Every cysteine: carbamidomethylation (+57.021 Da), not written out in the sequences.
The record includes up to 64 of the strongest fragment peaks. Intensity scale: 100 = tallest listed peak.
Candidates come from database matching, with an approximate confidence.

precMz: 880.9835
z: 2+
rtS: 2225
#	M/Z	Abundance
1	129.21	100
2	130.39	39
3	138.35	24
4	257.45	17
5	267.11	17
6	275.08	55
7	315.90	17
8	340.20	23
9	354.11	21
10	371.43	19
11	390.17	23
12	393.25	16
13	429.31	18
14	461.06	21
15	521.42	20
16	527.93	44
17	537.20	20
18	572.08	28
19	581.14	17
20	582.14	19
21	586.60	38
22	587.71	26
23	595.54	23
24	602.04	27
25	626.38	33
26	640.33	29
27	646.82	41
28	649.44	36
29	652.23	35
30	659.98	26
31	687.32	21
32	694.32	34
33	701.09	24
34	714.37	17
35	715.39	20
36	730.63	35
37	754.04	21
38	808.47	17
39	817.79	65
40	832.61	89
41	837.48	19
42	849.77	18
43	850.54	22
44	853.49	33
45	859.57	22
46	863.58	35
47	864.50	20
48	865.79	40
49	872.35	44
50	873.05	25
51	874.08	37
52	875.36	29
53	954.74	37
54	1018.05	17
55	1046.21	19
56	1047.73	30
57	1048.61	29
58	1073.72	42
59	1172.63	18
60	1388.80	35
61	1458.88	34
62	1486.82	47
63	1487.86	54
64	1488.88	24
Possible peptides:
  TIRPMDSATVVESVKK [0.99]
Modified residues: none
Elemental formula: C75H133N21O25S
Explained intensity: 19%
Precursor neutral mass: 1759.952 Da
Order not shown by the fragments: T1-R3, P4-D6, S7-V11
Peak identities: 275.08: y2, 1487.86: b14 iso1, 1486.82: b14, 586.60: b11²⁺, 694.32: b13²⁺, 1047.73: y10, 354.11: b3-NH3, 461.06: y4, 371.43: b3, 582.14: y11²⁺ or b5-NH3, 581.14: b5-H2O, 714.37: b6

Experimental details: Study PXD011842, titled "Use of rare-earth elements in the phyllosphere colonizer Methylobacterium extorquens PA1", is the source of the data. The sample derives from Methylorubrum extorquens PA1. Sample details: strain: PA1; material: bacterial cells; setting: in planta (Arabidopsis thaliana phyllosphere). Proteins were cut into peptides with trypsin. Instrument = Orbitrap Fusion; fragmentation = HCD. Low-resolution MS/MS; allow 0.5 m/z on fragment masses.